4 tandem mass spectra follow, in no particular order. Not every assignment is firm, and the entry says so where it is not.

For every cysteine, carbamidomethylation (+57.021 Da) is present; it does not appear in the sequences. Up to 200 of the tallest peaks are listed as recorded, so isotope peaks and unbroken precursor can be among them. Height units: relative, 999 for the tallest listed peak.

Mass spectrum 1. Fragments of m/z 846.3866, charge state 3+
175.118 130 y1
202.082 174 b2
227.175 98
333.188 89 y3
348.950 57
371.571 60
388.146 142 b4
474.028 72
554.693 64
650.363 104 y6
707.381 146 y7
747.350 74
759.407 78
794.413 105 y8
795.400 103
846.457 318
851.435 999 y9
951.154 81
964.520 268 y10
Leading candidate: NSADYPAFVM[Oxidation]ANEM[Oxidation]LGSGGFLSAR
Match probability: 0.90
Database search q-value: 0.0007
Protein's organism: Flavobacterium johnsoniae
Order taken from the database: N1-S2, A3-D4, Y5-M14, G19-L21, S22-A23

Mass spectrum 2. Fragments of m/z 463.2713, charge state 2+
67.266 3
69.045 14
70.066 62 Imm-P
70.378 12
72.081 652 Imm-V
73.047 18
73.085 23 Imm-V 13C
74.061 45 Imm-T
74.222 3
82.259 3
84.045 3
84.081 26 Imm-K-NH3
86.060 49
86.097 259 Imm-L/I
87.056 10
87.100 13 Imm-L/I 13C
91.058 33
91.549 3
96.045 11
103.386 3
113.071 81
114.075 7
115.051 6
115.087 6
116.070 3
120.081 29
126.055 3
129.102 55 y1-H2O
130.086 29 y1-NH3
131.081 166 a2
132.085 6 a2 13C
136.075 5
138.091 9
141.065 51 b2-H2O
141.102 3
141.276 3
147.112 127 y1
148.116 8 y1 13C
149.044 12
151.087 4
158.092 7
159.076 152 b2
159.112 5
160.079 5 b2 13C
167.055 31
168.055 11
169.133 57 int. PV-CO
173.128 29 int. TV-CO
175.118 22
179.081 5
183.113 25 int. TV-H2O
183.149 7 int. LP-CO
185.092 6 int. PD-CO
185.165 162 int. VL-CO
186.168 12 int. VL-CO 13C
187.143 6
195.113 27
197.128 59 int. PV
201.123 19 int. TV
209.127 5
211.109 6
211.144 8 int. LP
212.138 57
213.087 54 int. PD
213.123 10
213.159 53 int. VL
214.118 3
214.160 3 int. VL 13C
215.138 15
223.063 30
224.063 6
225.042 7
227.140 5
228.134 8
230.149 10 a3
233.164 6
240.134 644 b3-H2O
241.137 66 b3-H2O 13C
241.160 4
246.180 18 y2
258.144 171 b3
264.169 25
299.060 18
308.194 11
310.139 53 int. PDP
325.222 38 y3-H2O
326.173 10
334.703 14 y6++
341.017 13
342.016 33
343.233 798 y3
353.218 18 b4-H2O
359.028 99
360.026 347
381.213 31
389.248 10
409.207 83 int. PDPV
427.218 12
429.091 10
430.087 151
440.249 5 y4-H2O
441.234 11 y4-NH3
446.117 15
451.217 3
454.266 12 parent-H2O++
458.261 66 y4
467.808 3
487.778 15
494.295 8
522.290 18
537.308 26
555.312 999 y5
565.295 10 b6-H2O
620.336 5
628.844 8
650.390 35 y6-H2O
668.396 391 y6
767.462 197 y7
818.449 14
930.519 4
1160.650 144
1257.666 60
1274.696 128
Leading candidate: GTVLPDPVK
Match probability: 0.99
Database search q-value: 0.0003
Order taken from the database: G1-T2

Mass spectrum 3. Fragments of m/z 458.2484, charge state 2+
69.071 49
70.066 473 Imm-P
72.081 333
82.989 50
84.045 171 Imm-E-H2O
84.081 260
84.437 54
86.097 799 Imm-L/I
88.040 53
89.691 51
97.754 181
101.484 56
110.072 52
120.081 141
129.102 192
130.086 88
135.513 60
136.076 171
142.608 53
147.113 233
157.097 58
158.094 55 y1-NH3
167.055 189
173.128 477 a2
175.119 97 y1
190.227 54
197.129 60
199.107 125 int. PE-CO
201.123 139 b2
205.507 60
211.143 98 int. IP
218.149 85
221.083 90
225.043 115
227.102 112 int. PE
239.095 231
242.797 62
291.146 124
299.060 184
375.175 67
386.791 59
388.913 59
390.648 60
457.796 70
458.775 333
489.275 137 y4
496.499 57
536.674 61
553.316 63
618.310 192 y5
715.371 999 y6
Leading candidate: SIPESNIR
Match probability: 0.98
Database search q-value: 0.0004
Protein's organism: Flavobacterium johnsoniae
Order taken from the database: S1-I2, S5-I7

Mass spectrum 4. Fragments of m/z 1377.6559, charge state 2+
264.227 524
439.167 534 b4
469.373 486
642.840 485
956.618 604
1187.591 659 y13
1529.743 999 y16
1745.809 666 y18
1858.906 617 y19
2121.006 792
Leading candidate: AGYM[Oxidation]PVNFLTDNDITGGNSGSPVLNGK
Match probability: 0.60
Other contenders: other 0.40

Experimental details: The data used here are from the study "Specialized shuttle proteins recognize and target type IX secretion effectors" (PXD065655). The sample was taken from Flavobacterium johnsoniae. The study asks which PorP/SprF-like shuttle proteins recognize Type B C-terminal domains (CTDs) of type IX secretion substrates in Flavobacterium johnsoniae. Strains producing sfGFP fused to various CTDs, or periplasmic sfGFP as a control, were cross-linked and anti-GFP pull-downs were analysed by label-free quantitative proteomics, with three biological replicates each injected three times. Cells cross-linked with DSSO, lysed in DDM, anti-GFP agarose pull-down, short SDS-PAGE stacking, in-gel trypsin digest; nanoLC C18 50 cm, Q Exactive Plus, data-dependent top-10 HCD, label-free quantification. Digestion of the proteins employed trypsin. The peptides were measured on Q Exactive Plus. The peak lists were processed by MaxQuant, which moves fragments of known charge to their 1+ m/z.